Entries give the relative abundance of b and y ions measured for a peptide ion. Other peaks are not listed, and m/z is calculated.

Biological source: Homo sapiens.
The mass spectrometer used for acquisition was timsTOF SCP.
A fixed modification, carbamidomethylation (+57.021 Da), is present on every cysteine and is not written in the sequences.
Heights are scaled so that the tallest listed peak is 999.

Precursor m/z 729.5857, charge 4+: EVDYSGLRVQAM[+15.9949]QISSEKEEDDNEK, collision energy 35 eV
229.12 485 b2
344.15 612 b3
390.20 560 y3
505.23 485 y4
594.24 566 b5
620.25 421 y5
655.27 999 y11^2+
711.82 133 y12^2+
749.29 133 y6
775.84 745 y13^2+
878.34 502 y7
884.88 514 y15^2+
1019.52 173 b9

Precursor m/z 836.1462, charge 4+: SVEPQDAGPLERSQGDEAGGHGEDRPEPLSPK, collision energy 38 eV
316.15 774 b3
331.20 576 y3
519.78 711 y9^2+
541.33 999 y5
727.33 423 b7
784.35 468 b8
895.92 450 y17^2+

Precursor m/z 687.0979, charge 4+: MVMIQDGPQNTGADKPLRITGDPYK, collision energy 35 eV
231.12 214 b2
310.18 592 y2
362.16 999 b3
407.23 905 y3
475.24 273 b4
475.26 169 y8^2+
579.28 236 y5
580.33 260 y10^2+
603.30 233 b5
644.37 260 y11^2+
680.33 171 y6
701.89 303 y12^2+
718.33 246 b6
737.41 276 y13^2+
765.92 571 y14^2+
775.35 155 b7
793.41 147 y7
816.44 155 y15^2+
873.46 632 y16^2+
937.49 182 y17^2+
949.51 150 y8
986.02 230 y18^2+
1000.46 206 b9
1014.53 295 y19^2+
1072.04 212 y20^2+
1136.07 163 y21^2+
1159.65 142 y10

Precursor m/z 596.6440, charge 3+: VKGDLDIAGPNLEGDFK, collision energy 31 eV
294.18 434 y2
314.67 708 b6^2+
354.68 513 y6^2+
371.21 608 b7^2+
400.22 230 b4
406.73 617 b8^2+
409.21 360 y3
460.23 482 y8^2+
466.23 404 y4
488.74 417 y9^2+
513.30 395 b5
595.27 421 y5
628.33 999 b6
708.36 256 y6
741.41 669 b7
812.45 213 b8
822.40 382 y7
844.93 378 y16^2+
869.47 200 b9
919.45 304 y8
976.47 452 y9
1047.51 235 y10
1080.57 252 b11
1193.65 230 b12

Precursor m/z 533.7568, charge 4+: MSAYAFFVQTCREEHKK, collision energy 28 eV
275.21 242 y2
290.12 242 b3
412.27 669 y3
453.18 353 b4
493.75 520 y7^2+
524.22 502 b5
544.27 599 y8^2+
608.30 999 y9^2+
657.83 372 y10^2+
671.29 200 b6
731.37 316 y11^2+
731.83 506 b12^2+
804.90 339 y12^2+
818.35 260 b7
840.42 530 y13^2+
921.95 386 y14^2+
957.47 400 y15^2+